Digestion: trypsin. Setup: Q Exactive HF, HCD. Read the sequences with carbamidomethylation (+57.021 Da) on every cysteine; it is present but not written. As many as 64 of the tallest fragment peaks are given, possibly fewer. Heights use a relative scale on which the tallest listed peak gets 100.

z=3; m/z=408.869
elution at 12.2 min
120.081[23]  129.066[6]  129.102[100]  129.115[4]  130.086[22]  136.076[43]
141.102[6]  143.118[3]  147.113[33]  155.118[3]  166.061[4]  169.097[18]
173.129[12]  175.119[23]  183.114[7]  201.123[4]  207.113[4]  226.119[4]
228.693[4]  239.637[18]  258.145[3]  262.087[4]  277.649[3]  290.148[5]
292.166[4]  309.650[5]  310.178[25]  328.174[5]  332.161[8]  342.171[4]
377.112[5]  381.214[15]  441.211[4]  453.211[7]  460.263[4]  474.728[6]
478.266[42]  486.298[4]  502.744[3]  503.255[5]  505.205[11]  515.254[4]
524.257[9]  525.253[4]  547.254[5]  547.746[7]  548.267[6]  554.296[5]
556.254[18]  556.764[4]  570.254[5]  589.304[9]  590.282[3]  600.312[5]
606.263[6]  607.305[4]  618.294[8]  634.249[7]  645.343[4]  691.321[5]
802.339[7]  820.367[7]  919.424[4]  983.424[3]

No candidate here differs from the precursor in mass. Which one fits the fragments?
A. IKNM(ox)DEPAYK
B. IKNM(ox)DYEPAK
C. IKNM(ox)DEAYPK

Candidate A. How many b and y ions match? 11 for A, 7 for B and 9 for C.

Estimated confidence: high, 99%
Fragment matches:
- y1-H2O, 129.102
- y1-NH3, 130.086
- imm(Y), 136.076
- internal-PA-CO, 141.102
- y1, 147.113
- internal-PA, 169.097
- y4++, 239.637
- internal-NM(ox), 262.087
- y2-H2O, 292.166
- b5++, 309.650
- y2, 310.178
- internal-PAY, 332.161
- internal-NM(ox)D, 377.112
- y3, 381.214
- y4, 478.266
- b4, 503.255
- internal-KNM(ox)D, 505.205
- y9-CH4SO++, 524.257
- y9-H2O++, 547.254
- y9-NH3++, 547.746
- b5-CH4SO, 554.296
- y9++, 556.254
- y5-H2O, 589.304
- y5-NH3, 590.282
- y5, 607.305
- b5, 618.294
- y8, 983.424